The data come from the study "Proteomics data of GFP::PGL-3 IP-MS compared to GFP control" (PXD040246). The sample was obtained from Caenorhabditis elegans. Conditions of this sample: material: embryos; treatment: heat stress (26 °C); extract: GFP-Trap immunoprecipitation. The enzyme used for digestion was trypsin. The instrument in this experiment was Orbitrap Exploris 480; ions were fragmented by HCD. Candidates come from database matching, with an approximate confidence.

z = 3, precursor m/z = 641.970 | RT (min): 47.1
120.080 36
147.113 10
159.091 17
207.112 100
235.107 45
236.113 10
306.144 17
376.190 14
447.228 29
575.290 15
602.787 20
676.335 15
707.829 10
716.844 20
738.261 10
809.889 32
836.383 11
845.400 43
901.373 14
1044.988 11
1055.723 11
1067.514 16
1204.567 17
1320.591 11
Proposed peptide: SFAWLDHYDITQASNR
Confidence in the match: 99%
Next best: none close
Modified residues: none | Molecular formula: C86H122N24O27 | Calculated monoisotopic mass: 1922.8911 Da | Share of listed intensity explained: 84% | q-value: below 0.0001 | Measured neutral mass: 1922.888 Da | Residues whose order the peaks leave open: S1-F2, L5-D6, Y8-I10, S14-R16
Annotation: [(120.080, "imm(F)"), (159.091, "imm(W)"), (207.112, "a2"), (235.107, "b2"), (306.144, "b3"), (376.190, "y3"), (447.228, "y4"), (575.290, "y5"), (602.787, "y10++"), (676.335, "y6"), (707.829, "y12-H2O++"), (716.844, "y12++"), (809.889, "y13++"), (845.400, "y14++"), (1067.514, "y9"), (1204.567, "y10")]